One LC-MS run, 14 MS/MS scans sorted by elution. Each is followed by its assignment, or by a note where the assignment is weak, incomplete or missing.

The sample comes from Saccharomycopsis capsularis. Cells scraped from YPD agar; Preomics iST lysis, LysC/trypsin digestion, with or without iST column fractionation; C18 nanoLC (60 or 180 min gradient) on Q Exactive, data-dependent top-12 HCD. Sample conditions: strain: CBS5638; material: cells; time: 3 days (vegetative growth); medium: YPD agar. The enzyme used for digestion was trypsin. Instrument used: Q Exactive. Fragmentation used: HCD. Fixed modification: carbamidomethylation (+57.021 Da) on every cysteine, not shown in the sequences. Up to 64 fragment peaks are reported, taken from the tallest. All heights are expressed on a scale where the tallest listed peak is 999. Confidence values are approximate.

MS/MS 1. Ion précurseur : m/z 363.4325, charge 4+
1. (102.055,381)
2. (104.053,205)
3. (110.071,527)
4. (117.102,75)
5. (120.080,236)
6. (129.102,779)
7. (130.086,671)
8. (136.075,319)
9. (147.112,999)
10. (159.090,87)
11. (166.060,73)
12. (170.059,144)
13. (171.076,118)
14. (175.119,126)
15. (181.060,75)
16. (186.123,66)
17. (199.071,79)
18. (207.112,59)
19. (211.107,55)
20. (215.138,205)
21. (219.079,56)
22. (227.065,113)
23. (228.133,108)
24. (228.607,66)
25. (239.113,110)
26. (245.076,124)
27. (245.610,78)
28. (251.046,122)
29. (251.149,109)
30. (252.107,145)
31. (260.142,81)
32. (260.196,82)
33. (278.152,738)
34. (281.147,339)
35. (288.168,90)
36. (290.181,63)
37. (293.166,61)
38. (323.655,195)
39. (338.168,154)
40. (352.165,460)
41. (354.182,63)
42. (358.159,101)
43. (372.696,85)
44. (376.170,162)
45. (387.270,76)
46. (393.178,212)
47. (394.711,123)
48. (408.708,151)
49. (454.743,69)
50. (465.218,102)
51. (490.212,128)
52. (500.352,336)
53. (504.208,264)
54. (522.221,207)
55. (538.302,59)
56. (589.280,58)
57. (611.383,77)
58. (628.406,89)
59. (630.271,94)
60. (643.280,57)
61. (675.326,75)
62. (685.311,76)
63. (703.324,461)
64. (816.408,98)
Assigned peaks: none made
First choice: unassigned

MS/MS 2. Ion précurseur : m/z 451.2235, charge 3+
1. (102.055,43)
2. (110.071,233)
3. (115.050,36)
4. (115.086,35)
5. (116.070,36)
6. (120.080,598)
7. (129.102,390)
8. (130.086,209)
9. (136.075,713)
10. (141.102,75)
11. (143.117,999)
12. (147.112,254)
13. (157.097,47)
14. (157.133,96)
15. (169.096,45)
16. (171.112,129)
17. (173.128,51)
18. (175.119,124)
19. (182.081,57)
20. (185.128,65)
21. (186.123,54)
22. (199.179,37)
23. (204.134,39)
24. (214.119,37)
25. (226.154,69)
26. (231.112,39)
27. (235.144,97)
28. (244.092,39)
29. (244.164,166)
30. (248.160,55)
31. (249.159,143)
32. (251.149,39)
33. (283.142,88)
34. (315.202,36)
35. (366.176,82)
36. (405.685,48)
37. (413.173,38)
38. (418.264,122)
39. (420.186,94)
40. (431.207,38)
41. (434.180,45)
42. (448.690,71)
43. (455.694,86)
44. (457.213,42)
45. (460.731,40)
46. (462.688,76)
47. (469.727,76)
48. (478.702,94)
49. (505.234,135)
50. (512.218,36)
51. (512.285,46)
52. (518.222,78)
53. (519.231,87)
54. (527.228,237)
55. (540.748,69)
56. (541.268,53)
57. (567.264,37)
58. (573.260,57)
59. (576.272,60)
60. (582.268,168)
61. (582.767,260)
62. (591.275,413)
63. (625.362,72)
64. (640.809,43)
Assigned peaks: 143.117 -> a2 | 591.275 -> y13^2 | 129.102 -> y1-H2O | 582.767 -> y13-NH3^2 | 147.112 -> y1 | 130.086 -> y1-NH3 | 582.268 -> y13-H2O^2 | 244.164 -> y2 | 171.112 -> b2 | 226.154 -> y2-H2O | 640.809 -> y14^2 | 214.119 -> internal VGG | 315.202 -> y3
First choice: AVGGEVGASSALAPK + a calcium ion in place of two protons (+37.947 Da) (site open) (toss-up, 40%)

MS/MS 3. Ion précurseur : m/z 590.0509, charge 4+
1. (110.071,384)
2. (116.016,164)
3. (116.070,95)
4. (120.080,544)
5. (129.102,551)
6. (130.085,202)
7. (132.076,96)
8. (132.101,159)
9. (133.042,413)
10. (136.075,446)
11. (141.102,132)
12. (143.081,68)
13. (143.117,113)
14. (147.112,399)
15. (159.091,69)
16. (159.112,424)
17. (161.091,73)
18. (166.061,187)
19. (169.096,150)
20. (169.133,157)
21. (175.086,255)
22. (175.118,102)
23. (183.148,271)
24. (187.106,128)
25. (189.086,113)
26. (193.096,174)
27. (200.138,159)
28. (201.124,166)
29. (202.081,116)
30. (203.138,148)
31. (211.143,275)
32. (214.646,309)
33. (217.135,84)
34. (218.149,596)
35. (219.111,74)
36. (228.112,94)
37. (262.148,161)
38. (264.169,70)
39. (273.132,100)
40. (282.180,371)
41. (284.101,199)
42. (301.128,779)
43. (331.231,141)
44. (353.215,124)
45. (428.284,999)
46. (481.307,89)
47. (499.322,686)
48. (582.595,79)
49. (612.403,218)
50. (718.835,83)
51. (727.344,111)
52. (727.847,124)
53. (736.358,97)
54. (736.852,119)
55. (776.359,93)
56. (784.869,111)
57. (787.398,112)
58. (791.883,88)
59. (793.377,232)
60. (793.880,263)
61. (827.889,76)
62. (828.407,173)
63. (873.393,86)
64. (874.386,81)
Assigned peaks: 428.284 -> y4 | 499.322 -> y5 | 218.149 -> y2 | 129.102 -> y1-H2O | 136.075 -> Y immonium | 133.042 -> C(cam) immonium | 147.112 -> y1 | 282.180 -> internal LAP | 214.646 -> y4^2 | 612.403 -> y6 | 130.085 -> y1-NH3 | 201.124 -> y2-NH3 | 200.138 -> y2-H2O | 331.231 -> y3 | 353.215 -> internal APLA
First choice: YAGQTIISNASCTTNCLAPLAK via the M+3 peak (likely, 80%); YAGQTIISN[Deamidated]ASCTTNCLAPLAK via the M+2 peak (long shot, 5%)
From protein: Glyceraldehyde-3-phosphate dehydrogenase (DASC09_001690, A0AAV5QDP2)

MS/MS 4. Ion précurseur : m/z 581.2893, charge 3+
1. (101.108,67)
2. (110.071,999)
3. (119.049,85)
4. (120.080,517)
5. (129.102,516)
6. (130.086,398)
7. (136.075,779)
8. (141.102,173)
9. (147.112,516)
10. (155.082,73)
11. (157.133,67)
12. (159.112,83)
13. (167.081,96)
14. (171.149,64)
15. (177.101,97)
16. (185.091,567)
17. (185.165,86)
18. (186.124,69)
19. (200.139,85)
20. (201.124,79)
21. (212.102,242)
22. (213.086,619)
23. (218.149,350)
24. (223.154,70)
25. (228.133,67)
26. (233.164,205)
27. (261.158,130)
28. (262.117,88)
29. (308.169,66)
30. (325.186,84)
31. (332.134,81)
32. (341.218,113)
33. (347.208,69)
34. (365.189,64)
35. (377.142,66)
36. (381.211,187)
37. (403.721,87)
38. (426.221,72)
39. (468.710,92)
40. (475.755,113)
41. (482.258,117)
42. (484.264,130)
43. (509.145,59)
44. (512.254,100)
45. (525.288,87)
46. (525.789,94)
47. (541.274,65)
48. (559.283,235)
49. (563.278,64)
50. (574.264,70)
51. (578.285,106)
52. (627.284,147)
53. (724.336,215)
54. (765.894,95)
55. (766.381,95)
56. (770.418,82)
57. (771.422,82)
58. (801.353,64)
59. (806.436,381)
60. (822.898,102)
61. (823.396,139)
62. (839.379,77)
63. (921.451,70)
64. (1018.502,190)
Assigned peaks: 110.071 -> H immonium | 136.075 -> Y immonium | 213.086 -> b2 | 185.091 -> a2 | 120.080 -> F immonium | 129.102 -> y1-H2O | 147.112 -> y1 | 130.086 -> y1-NH3 | 806.436 -> y7 | 218.149 -> y2 | 212.102 -> internal PN | 724.336 -> b7 | 381.211 -> y3 | 823.396 -> y15^2 iso1 | 482.258 -> y4 | 578.285 -> y10^2 | 822.898 -> y15^2 | 468.710 -> b9^2 | 262.117 -> internal FGG | 403.721 -> y7^2 | 200.139 -> y2-H2O | 325.186 -> internal PNL | 201.124 -> y2-NH3 | 574.264 -> b11^2 | 101.108 -> K immonium | 228.133 -> internal NL | 377.142 -> internal DFGG | 308.169 -> internal GLH | 365.189 -> internal GGLH
First choice: PDFGGLHPDPNLTYAK (near certain, 99%)
Formula: C80H116N20O24 | From protein: phosphoglucomutase (alpha-D-glucose-1,6-bisphosphate-dependent) (DASC09_050740, A0AAV5QSN5)

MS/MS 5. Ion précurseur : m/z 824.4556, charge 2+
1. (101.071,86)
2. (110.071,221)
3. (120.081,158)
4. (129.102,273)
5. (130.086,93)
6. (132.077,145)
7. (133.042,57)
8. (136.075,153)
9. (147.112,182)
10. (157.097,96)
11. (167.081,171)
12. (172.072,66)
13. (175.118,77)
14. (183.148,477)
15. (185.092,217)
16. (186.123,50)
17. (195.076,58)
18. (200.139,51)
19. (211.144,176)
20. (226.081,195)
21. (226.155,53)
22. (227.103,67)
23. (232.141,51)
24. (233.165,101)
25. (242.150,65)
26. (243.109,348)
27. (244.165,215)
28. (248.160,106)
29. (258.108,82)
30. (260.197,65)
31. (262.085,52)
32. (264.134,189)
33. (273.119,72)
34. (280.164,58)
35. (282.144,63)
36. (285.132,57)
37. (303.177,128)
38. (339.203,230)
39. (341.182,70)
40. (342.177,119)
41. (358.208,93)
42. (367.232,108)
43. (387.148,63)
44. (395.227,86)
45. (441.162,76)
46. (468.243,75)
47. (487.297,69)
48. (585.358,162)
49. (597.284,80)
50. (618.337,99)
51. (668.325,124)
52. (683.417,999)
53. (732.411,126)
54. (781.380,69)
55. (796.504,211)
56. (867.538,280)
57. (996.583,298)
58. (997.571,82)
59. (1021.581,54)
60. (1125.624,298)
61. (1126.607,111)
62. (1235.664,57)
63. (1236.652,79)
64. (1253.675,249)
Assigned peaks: 683.417 -> y7 | 183.148 -> internal PI-CO | 996.583 -> y10 | 1125.624 -> y11 | 867.538 -> y9 | 1253.675 -> y12 | 339.203 -> internal PIQ | 185.092 -> b2 | 796.504 -> y8 | 264.134 -> b3-H2O | 211.144 -> internal PI | 167.081 -> b2-H2O | 303.177 -> y3 | 732.411 -> y14^2 | 668.325 -> internal PIQEEA | 367.232 -> a4 | 618.337 -> y12-H2O^2 | 157.097 -> a2 | 101.071 -> Q immonium | 395.227 -> b4 | 258.108 -> internal QE | 597.284 -> internal PIQEE | 1236.652 -> y12-NH3 | 175.118 -> y1 | 468.243 -> internal PIQE | 487.297 -> y5 | 242.150 -> internal IQ | 387.148 -> internal QEE | 282.144 -> b3 | 1235.664 -> y12-H2O | 232.141 -> y2
First choice: PSPIQEEAIPVALAGR (near certain, 99%)
Formula: C73H122N20O23 | From protein: ATP-dependent RNA helicase DHH1 (DASC09_008860, A0AAV5QFQ7)

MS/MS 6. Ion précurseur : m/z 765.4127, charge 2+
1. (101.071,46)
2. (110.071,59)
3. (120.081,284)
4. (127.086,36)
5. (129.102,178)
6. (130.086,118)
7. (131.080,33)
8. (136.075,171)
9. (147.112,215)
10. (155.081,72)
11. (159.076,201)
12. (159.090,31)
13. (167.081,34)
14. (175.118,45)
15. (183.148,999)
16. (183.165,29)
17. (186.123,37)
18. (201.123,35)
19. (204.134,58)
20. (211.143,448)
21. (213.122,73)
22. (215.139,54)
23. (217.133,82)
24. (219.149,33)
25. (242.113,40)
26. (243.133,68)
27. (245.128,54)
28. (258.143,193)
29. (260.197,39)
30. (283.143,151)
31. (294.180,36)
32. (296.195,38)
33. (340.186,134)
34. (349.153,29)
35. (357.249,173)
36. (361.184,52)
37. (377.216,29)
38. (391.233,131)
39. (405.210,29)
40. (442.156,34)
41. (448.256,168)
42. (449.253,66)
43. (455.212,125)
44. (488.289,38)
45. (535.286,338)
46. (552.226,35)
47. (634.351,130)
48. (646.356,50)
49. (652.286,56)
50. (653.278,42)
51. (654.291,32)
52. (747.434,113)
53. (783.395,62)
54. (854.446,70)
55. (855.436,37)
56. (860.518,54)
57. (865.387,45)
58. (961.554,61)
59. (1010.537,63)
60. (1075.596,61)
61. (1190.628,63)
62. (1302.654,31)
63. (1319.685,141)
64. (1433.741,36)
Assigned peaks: 183.148 -> a2 | 211.143 -> b2 | 535.286 -> y5 | 120.081 -> F immonium | 147.112 -> y1 | 129.102 -> y1-H2O | 448.256 -> y4 | 1319.685 -> y12 | 340.186 -> b3 | 391.233 -> y3 | 634.351 -> y6 | 455.212 -> b4 | 130.086 -> y1-NH3 | 747.434 -> y7 | 217.133 -> internal PF-CO | 155.081 -> internal GP | 243.133 -> internal LE | 1190.628 -> y11 | 783.395 -> b7 | 961.554 -> y9 | 1075.596 -> y10 | 652.286 -> b6-H2O | 860.518 -> y8 | 245.128 -> internal PF | 215.139 -> internal TL | 653.278 -> b6-NH3 | 242.113 -> internal SGP | 127.086 -> internal GP-CO | 294.180 -> y2 | 552.226 -> b5-NH3 | 1302.654 -> y12-NH3
First choice: [Delta:H(2)C(2)]-ALEDNTLLVSGPFK (likely, 75%)

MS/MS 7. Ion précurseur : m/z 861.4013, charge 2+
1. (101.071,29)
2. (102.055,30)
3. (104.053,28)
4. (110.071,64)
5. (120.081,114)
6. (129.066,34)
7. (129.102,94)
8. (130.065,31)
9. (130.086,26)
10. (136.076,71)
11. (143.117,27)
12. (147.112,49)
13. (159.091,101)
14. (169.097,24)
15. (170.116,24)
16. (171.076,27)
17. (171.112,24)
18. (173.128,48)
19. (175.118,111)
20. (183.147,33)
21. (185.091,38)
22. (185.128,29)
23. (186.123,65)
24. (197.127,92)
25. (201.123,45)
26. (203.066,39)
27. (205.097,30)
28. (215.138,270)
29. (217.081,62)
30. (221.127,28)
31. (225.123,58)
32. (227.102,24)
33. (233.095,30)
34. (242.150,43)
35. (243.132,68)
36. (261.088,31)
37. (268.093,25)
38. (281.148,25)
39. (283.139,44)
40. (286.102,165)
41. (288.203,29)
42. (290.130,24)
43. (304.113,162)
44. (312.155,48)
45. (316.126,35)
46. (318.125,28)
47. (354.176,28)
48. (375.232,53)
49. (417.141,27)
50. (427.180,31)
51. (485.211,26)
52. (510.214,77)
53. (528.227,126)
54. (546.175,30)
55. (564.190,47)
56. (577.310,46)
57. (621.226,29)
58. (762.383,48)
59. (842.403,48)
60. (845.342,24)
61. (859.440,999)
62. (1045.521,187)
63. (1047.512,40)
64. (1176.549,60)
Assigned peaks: 859.440 -> y8 | 215.138 -> a2 | 1045.521 -> y9 | 286.102 -> internal SDT-H2O | 304.113 -> internal SDT | 528.227 -> b5-H2O | 175.118 -> y1 | 159.091 -> W immonium | 243.132 -> b2 | 217.081 -> internal DT | 1176.549 -> y10 | 225.123 -> b2-H2O | 762.383 -> y7 | 312.155 -> b3-H2O | 173.128 -> internal IS-CO | 577.310 -> y5 | 201.123 -> internal IS | 283.139 -> internal PGQ | 203.066 -> internal SD | 427.180 -> b4-H2O | 233.095 -> internal TM | 205.097 -> internal TM-CO | 102.055 -> a1 | 101.071 -> Q immonium | 288.203 -> y2 | 185.128 -> internal AL | 354.176 -> internal PGQA | 104.053 -> M immonium | 318.125 -> internal MW | 290.130 -> internal MW-CO | 845.342 -> b7-H2O
First choice: EISDTMWPGQAM[Oxidation]ALR (near certain, 99%)
Formula: C73H116N20O24S2 | From protein: Spermidine synthase (DASC09_013210, A0AAV5QH10)

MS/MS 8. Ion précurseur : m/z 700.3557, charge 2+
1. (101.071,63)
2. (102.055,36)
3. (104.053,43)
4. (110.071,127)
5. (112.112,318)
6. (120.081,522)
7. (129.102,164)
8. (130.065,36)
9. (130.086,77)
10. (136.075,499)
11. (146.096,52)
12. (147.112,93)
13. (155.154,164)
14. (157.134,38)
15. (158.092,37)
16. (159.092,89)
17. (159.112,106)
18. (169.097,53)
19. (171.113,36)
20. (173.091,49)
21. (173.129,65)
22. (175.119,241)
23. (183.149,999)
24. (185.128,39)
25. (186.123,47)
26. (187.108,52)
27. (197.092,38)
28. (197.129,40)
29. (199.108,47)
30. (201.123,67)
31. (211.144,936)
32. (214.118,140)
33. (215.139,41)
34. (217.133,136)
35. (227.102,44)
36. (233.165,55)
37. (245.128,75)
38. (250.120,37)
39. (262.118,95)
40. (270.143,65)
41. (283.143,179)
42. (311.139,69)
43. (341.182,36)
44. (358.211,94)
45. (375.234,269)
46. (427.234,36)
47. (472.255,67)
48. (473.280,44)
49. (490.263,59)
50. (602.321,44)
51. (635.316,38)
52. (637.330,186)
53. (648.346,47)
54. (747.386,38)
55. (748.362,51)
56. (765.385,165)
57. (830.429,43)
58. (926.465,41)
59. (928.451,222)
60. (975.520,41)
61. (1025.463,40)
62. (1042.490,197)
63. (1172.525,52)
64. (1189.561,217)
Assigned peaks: 183.149 -> a2 | 211.144 -> b2 | 120.081 -> F immonium | 136.075 -> Y immonium | 112.112 -> a1 | 375.234 -> y3 | 175.119 -> y1 | 928.451 -> y7 | 1189.561 -> y9 | 1042.490 -> y8 | 637.330 -> y5 | 765.385 -> y6 | 262.118 -> internal FN | 358.211 -> b3 | 201.123 -> internal SI | 472.255 -> b4 | 173.129 -> internal SI-CO | 101.071 -> Q immonium | 490.263 -> y4 | 1172.525 -> y9-NH3 | 748.362 -> y6-NH3 | 1025.463 -> b8 | 635.316 -> b5 | 158.092 -> y1-NH3
First choice: [Delta:H(2)C(2)]-LAFNYQFDSIR (very likely, 85%)
From protein: Lipid-binding protein (DASC09_013650, A0AAV5QI27)

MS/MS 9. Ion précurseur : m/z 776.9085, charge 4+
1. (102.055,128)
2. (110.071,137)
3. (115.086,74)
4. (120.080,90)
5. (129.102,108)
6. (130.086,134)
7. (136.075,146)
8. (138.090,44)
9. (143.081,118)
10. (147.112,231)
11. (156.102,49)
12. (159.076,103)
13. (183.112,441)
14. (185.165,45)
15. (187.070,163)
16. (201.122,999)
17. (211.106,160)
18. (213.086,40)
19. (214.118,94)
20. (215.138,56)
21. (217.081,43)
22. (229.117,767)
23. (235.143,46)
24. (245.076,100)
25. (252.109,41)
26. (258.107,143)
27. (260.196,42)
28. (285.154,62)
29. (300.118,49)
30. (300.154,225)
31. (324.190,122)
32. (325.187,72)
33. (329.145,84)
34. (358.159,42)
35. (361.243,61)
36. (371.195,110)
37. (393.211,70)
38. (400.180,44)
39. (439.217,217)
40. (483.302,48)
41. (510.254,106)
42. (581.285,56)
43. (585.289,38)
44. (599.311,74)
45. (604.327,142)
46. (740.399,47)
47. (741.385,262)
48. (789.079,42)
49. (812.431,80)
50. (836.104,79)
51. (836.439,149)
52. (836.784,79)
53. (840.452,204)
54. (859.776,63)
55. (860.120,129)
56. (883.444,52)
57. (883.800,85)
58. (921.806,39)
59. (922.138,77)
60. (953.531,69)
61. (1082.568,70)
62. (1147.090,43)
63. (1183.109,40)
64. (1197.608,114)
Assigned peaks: none made
First choice: no peptide assigned

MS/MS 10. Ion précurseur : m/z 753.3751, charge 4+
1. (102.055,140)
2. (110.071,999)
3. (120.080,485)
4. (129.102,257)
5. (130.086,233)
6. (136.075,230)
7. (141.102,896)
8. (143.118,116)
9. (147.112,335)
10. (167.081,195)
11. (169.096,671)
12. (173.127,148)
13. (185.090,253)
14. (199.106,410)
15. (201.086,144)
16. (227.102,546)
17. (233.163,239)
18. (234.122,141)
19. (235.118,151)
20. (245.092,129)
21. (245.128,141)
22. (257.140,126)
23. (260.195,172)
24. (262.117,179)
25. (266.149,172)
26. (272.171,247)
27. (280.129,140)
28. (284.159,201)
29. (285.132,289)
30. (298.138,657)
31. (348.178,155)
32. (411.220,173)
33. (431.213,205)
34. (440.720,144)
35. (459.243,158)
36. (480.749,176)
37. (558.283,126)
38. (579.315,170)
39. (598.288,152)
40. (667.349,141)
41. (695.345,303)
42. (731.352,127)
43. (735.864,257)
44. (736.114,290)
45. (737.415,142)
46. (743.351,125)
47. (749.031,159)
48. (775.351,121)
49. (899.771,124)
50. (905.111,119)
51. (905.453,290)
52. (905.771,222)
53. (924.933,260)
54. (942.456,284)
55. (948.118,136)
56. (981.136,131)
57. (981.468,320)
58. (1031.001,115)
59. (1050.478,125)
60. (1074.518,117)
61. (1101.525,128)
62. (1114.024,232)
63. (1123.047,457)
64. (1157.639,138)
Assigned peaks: 110.071 -> H immonium | 141.102 -> a2 | 169.096 -> b2 | 298.138 -> b3 | 227.102 -> internal PE | 120.080 -> F immonium | 1123.047 -> y21^2 | 199.106 -> internal PE-CO | 147.112 -> y1 | 981.468 -> y18^2 | 695.345 -> internal PEALFH | 905.453 -> y25^3 iso1 | 285.132 -> internal FH | 924.933 -> y17^2 | 129.102 -> y1-H2O | 185.090 -> internal PS | 130.086 -> y1-NH3 | 1114.024 -> y21-H2O^2 | 136.075 -> Y immonium | 284.159 -> internal PSV | 167.081 -> internal PS-H2O | 411.220 -> y7-NH3^2 | 260.195 -> y2 | 266.149 -> internal PSV-H2O | 235.118 -> internal HP | 201.086 -> internal EA | 737.415 -> y6 | 102.055 -> E immonium | 280.129 -> b3-H2O | 948.118 -> y26^3 | 257.140 -> internal FH-CO | 775.351 -> y14^2 | 905.111 -> y25^3 | 1074.518 -> y20^2 | 1031.001 -> y19^2
First choice: APEALFHPSVLGLESAGIDETTYNSILK plus a potassium ion in place of a proton (+37.956 Da), site not determined (toss-up, 40%)

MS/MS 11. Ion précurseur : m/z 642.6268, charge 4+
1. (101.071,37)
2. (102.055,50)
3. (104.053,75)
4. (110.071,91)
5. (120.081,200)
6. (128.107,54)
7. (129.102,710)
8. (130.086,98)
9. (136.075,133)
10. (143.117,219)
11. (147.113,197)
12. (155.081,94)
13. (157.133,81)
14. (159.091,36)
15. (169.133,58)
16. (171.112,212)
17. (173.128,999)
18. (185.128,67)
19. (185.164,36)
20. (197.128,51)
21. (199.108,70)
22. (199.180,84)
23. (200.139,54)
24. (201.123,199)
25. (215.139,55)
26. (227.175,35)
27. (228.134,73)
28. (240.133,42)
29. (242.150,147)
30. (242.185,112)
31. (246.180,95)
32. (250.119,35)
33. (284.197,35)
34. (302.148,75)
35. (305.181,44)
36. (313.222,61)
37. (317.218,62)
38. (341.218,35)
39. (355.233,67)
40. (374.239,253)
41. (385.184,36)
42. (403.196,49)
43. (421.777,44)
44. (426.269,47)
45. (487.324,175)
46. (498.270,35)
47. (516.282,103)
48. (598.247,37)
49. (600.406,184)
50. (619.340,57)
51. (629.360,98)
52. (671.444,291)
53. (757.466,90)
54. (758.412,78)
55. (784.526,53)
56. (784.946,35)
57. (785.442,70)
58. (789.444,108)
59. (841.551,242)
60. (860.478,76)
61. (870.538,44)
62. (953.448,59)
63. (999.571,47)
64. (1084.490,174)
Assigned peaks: 129.102 -> y1-H2O | 671.444 -> y7 | 374.239 -> y4 | 841.551 -> y9 | 120.081 -> F immonium | 147.113 -> y1 | 600.406 -> y6 | 487.324 -> y5 | 242.150 -> internal GLA | 242.185 -> b2 | 516.282 -> internal PGFTL | 130.086 -> y1-NH3 | 629.360 -> internal PGFTLI | 246.180 -> y2 | 757.466 -> b7 | 302.148 -> internal PGF | 228.134 -> internal GIG | 355.233 -> internal IGLA | 317.218 -> y3 | 784.526 -> y8 | 102.055 -> E immonium | 403.196 -> internal PGFT | 999.571 -> b9 | 870.538 -> b8 | 784.946 -> y17^2 | 341.218 -> internal GIGL | 284.197 -> internal IGL
First choice: IKPGFTLIEPTSGNTGIGLALLGAVK (near certain, 99%)
Formula: C118H199N29O34 | From protein: Cystathionine beta-synthase (DASC09_020820, A0AAV5QJG8)

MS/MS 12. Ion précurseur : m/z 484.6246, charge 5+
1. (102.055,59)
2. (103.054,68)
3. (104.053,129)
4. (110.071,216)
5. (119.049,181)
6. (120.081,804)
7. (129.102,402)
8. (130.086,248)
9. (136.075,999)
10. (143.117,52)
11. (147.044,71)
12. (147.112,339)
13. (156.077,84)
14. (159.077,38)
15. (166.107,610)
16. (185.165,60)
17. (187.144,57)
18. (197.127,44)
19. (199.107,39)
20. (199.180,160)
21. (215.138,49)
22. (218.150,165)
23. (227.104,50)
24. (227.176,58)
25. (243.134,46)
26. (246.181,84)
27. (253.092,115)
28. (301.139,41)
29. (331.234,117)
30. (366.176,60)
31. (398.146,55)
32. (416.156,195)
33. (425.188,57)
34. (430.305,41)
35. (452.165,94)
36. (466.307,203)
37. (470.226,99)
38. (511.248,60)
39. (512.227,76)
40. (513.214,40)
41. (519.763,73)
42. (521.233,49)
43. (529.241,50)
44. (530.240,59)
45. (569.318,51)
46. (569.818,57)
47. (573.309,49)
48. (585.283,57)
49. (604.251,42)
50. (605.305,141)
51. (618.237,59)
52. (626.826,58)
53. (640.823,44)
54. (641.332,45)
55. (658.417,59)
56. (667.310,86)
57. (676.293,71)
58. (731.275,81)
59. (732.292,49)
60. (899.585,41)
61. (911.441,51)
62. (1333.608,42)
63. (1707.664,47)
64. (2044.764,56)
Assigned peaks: 136.075 -> Y immonium | 120.081 -> F immonium | 129.102 -> y1-H2O | 147.112 -> y1 | 130.086 -> y1-NH3 | 110.071 -> H immonium | 416.156 -> b3 | 218.150 -> y2 | 104.053 -> M immonium | 331.234 -> y3 | 253.092 -> internal DH | 470.226 -> y9^2 | 519.763 -> y10^2 | 366.176 -> internal DHL | 511.248 -> y10-NH3^2 | 102.055 -> E immonium | 585.283 -> y11^2 | 398.146 -> b3-H2O | 529.241 -> b4 | 227.104 -> internal PE | 430.305 -> y4 | 513.214 -> internal AFYM | 199.107 -> internal PE-CO
First choice: YDHLPENAFYMVGGIEDVLAK and a calcium ion in place of two protons (+37.947 Da), position not fixed by the fragments (toss-up, 40%)

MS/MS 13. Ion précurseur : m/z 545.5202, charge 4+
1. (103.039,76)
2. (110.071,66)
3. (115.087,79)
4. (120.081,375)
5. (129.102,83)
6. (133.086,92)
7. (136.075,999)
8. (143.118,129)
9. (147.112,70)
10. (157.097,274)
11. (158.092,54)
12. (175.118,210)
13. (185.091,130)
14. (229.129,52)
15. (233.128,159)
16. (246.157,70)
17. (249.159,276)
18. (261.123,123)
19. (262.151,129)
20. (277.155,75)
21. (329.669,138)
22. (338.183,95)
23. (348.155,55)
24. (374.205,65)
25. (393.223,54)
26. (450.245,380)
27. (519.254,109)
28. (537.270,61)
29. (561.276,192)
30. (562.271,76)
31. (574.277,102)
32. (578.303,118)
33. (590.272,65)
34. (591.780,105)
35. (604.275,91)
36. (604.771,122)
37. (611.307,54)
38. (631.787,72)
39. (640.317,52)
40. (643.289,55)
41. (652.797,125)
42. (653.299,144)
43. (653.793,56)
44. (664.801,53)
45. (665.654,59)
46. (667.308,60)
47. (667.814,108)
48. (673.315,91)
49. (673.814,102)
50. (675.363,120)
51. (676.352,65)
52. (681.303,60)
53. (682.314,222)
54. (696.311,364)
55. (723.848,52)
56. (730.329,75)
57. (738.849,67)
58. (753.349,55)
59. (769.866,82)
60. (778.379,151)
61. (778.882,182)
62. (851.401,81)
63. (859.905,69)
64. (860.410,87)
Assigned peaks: 136.075 -> Y immonium | 450.245 -> y4 | 120.081 -> F immonium | 249.159 -> internal YI-CO | 157.097 -> a2 | 175.118 -> y1 | 561.276 -> y5-NH3 | 778.882 -> y14^2 iso1 | 233.128 -> internal PY-CO | 778.379 -> y14^2 | 329.669 -> y6-NH3^2 | 185.091 -> b2 | 261.123 -> internal PY | 675.363 -> y6 | 578.303 -> y5 | 591.780 -> y11^2 | 673.814 -> y12^2 iso1 | 338.183 -> y6^2 | 673.315 -> y12^2 | 860.410 -> y15^2 iso1 | 769.866 -> y14-NH3^2 | 851.401 -> y15-NH3^2 | 277.155 -> internal YI | 246.157 -> y2 | 859.905 -> y15^2 | 374.205 -> internal PYI | 537.270 -> internal PYIY | 348.155 -> b3 | 393.223 -> y3 | 158.092 -> y1-NH3 | 664.801 -> y12-NH3^2 | 229.129 -> y2-NH3
First choice: SPYIYPLYGLGELPQGFAR with a potassium ion in place of a proton (+37.956 Da); the site is not settled (very likely, 90%)
From protein: Rab GDP dissociation inhibitor (DASC09_040620, A0AAV5QQ44)

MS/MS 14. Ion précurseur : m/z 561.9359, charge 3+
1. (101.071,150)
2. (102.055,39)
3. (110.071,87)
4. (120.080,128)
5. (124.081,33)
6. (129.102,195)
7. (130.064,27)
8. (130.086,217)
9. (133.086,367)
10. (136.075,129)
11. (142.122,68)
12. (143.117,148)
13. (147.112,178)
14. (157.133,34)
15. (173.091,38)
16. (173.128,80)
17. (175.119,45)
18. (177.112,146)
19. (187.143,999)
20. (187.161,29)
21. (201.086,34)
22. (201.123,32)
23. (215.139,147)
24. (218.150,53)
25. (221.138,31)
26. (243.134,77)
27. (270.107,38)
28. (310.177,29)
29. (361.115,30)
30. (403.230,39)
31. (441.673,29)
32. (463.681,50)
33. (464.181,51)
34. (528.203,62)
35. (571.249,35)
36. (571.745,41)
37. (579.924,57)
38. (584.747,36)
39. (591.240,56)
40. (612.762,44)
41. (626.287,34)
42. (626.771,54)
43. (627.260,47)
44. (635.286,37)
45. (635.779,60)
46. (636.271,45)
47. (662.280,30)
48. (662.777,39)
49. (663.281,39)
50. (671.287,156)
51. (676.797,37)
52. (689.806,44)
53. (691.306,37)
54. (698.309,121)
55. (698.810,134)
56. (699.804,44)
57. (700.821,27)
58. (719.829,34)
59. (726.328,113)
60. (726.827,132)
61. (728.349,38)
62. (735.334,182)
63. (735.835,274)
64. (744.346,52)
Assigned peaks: 187.143 -> a2 | 735.835 -> y13^2 iso1 | 130.086 -> y1-NH3 | 129.102 -> y1-H2O | 735.334 -> y13^2 | 147.112 -> y1 | 215.139 -> b2 | 726.827 -> y13-NH3^2 | 726.328 -> y13-H2O^2 | 218.150 -> y2 | 403.230 -> y4 | 102.055 -> E immonium | 691.306 -> y12-NH3^2 | 626.287 -> y11-H2O^2 | 201.123 -> y2-NH3 | 361.115 -> internal AEC
First choice: TIAECLAEELINAAK with a calcium ion in place of two protons (+37.947 Da) (unlocalised) (toss-up, 40%)